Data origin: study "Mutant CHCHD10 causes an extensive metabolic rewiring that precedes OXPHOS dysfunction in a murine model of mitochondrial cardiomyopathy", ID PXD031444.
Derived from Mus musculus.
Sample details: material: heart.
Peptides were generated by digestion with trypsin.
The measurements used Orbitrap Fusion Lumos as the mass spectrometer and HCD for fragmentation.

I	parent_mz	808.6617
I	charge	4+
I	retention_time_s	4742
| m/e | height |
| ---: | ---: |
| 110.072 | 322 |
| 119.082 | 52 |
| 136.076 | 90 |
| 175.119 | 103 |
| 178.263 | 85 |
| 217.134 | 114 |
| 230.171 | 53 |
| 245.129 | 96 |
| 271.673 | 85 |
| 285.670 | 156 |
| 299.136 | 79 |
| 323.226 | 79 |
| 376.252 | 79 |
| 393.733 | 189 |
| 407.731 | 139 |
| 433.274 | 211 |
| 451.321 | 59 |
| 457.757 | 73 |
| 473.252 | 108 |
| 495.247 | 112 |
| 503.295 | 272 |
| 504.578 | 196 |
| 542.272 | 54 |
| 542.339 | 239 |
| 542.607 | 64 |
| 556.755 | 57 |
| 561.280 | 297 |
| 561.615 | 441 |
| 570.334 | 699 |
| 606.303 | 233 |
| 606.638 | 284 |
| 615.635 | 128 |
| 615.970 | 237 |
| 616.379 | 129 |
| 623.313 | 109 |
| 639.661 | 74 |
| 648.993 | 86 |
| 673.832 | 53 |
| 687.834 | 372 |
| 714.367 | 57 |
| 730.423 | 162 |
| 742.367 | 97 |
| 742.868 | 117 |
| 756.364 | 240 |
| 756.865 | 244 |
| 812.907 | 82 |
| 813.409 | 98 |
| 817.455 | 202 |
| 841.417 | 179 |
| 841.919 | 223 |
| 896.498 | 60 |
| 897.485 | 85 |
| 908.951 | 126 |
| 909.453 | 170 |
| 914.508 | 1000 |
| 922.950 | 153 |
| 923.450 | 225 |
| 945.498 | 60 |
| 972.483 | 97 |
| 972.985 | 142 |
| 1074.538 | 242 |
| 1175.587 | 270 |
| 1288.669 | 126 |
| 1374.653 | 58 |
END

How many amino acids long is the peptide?
Residue count: 26.

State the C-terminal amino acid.
Arginine, symbol R.

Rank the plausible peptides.
[+304.2071]-AGHPFMWNEHLGYVLTC[+57.0215]PSNLGTGLR
Reliability: near certain

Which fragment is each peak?
175.119  y1
503.295  y5
616.379  y6
730.423  y7
817.455  y8
914.508  y9
457.757  y9^2
1074.538  y10
1175.587  y11
1288.669  y12
376.252  b1
433.274  b2
570.334  b3
285.670  b3^2
407.731  b5^2
945.498  b6
473.252  b6^2
623.313  b8^2
1374.653  b9
687.834  b9^2
756.364  b10^2
504.578  b10^3
812.907  b11^2
542.272  b11^3
841.417  b12^2
561.280  b12^3
922.950  b13^2
615.635  b13^3
972.483  b14^2
896.498  y9-H2O
897.485  y9-NH3
542.339  a3
217.134  int. PF-CO
245.129  int. PF
299.136  int. PSN
110.072  Imm-H
136.076  Imm-Y
542.607  b11^3 iso1
561.615  b12^3 iso1
615.970  b13^3 iso1
756.865  b10^2 iso1
813.409  b11^2 iso1
841.919  b12^2 iso1
923.450  b13^2 iso1
972.985  b14^2 iso1